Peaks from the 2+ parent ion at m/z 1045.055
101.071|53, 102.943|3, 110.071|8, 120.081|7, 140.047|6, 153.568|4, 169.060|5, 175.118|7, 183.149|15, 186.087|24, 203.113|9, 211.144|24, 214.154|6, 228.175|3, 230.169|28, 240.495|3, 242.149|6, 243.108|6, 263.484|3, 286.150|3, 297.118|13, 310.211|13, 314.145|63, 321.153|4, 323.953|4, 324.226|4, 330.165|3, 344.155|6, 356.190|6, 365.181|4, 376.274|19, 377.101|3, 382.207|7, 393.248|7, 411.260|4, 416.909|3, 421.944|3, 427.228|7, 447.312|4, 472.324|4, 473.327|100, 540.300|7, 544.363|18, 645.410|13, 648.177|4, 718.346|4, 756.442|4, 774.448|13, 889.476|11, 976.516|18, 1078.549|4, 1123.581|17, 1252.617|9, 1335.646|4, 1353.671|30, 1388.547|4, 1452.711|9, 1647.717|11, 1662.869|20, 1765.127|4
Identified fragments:
| m/z | ion |
|---|---|
| 376.274 | y1 |
| 473.327 | y2 |
| 544.363 | y3 |
| 645.410 | y4 |
| 774.448 | y5 |
| 889.476 | y6 |
| 976.516 | y7 |
| 1123.581 | y8 |
| 1252.617 | y9 |
| 1353.671 | y10 |
| 1662.869 | y13 |
| 186.087 | b2 |
| 314.145 | b3 |
| 427.228 | b4 |
| 756.442 | y5-H2O |
| 1335.646 | y10-H2O |
| 169.060 | b2-NH3 |
| 297.118 | b3-NH3 |
| 286.150 | a3 |
| 183.149 | int(LP-CO) |
| 211.144 | int(LP) |
| 214.154 | int(QL-CO) |
| 242.149 | int(QL) |
| 243.108 | int(NQ) |
| 310.211 | int(PLV) |
| 324.226 | int(LPL) |
| 330.165 | int(VTE) |
| 356.190 | int(NQL) |
| 411.260 | int(PLVT) |
| 540.300 | int(PLVTE) |
| 101.071 | Imm-Q |
| 120.081 | Imm-F |
| 230.169 | tag ion |
Best hit: ANQLPLVTEFSDETAPK(+229.16)
Conf.: firm
Competing matches: -
Calculated monoisotopic mass: 2088.0942 Da
Matched intensity: 81%
Bonds covered: 13 of 16
From protein: Protein disulfide-isomerase (NEMVEDRAFT_v1g118540, A7SHH5)
Location: 227-243
Neutral mass: 2088.095 Da
Stretches of unproven order: A1-N2, P5-V7

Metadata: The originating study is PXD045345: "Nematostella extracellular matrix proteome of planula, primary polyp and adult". Source organism: Nematostella vectensis. Sample conditions: material: decellularized mesoglea (extracellular matrix). Proteins were cut into peptides with trypsin. MS used: Q Exactive.